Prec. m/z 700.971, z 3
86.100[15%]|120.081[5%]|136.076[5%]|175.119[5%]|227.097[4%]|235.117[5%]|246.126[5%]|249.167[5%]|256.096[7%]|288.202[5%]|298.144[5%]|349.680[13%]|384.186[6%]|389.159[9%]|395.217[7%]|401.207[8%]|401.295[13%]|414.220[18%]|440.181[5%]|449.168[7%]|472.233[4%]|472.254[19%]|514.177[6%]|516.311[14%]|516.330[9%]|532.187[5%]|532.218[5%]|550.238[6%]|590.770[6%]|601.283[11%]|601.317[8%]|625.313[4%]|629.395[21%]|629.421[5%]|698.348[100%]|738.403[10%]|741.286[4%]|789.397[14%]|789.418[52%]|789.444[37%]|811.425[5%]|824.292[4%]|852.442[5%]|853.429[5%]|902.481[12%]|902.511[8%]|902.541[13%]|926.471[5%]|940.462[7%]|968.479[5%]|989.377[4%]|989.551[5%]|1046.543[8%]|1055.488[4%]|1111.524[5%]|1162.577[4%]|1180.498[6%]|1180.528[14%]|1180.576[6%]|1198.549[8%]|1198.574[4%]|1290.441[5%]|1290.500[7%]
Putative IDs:
1. EDGTFYEFGEDIPEAPER (confidence 99%)
Modified residues: none
Elemental formula: C93H129N21O35
Monoisotopic mass: 2099.8960 Da
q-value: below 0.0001
Source protein: Asparagine--tRNA ligase, cytoplasmic (NARS1, O43776)
Protein positions: 408-425
Neutral mass: 2099.891 Da
Assignments:
- Imm-F, 120.081
- Imm-Y, 136.076
- y1, 175.119
- y6(2+), 349.680
- y3-NH3, 384.186
- y3, 401.207
- internal-FYE, 440.181
- internal-FGED, 449.168
- y4, 472.254
- y5, 601.283
- y6, 698.348
- y7, 811.425
- y8, 926.471
- b8, 989.377
- y9, 1055.488
- b11, 1290.500

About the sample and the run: Taxonomy: Homo sapiens. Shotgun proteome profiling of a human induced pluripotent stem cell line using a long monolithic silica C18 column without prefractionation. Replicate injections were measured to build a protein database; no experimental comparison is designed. Experimental condition: material: induced pluripotent stem cells; strain: 32R1-P32. For digestion, trypsin was used. Acquired on TripleTOF 5600.